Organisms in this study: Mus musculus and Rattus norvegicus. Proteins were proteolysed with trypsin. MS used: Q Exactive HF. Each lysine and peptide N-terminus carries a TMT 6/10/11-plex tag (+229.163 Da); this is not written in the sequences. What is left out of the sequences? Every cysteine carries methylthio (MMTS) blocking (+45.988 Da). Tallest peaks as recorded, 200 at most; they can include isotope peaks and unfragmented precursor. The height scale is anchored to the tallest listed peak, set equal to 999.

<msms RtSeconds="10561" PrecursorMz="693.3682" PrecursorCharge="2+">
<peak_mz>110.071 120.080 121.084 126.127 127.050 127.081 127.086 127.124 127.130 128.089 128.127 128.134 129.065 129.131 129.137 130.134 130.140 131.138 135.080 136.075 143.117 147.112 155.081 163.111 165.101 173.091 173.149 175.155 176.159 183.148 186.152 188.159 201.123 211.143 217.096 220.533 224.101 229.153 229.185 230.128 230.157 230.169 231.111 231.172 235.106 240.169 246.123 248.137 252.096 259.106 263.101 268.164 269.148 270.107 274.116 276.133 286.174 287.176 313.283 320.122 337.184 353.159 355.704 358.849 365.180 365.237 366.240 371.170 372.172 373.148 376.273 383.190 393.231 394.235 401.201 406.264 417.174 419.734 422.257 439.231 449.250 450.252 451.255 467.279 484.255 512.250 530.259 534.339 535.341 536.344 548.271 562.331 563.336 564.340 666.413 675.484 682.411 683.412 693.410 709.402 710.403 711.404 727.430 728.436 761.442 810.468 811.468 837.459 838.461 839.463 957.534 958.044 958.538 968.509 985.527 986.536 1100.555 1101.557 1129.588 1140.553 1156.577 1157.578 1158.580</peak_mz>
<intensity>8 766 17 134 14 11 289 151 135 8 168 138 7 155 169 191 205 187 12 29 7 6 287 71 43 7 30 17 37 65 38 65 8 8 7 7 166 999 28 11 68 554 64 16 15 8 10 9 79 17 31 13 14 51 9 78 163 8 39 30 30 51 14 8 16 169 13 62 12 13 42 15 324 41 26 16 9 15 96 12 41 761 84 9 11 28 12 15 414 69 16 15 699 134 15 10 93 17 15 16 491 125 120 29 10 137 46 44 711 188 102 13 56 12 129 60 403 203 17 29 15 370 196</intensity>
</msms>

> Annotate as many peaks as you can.
229.153 = y2, 286.174 = y3, 401.201 = y4, 548.271 = y5, 393.231 = b1, 450.252 = b2, 563.336 = b3, 710.403 = b4, 838.461 = b5, 985.527 = b6, 1100.555 = b7, 1157.578 = b8, 211.143 = y2-H2O, 268.164 = y3-H2O, 383.190 = y4-H2O, 530.259 = y5-H2O, 968.509 = b6-NH3, 1140.553 = b8-NH3, 365.237 = a1, 422.257 = a2, 535.341 = a3, 682.411 = a4, 810.468 = a5, 957.534 = a6, 1129.588 = a8, 127.086 = internal-GP-CO, 155.081 = internal-GP, 235.106 = internal-FD-CO, 248.137 = internal-FQ-CO, 263.101 = internal-FD, 270.107 = internal-DGP, 276.133 = internal-FQ, 320.122 = internal-FDG, 417.174 = internal-FDGP, 120.080 = imm(F), 136.075 = imm(Y), 230.169 = whole tag, 126.127 = tag reporter, 127.124 = tag reporter, 127.130 = tag reporter, 128.127 = tag reporter, 128.134 = tag reporter, 129.131 = tag reporter, 129.137 = tag reporter, 130.134 = tag reporter, 130.140 = tag reporter, 131.138 = tag reporter, 121.084 = imm(F) M+1, 128.089 = internal-GP-CO M+1, 230.157 = y2 M+1, 231.172 = whole tag M+1, 287.176 = y3 M+1, 366.240 = a1 M+1, 394.235 = b1 M+1, 451.255 = b2 M+1, 536.344 = a3 M+1, 564.340 = b3 M+1, 683.412 = a4 M+1, 711.404 = b4 M+1, 811.468 = a5 M+1, 839.463 = b5 M+1, 958.538 = a6 M+1, 986.536 = b6 M+1, 1101.557 = b7 M+1, 1158.580 = b8 M+1

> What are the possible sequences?
YGIFQFDGPL, near certain, 99%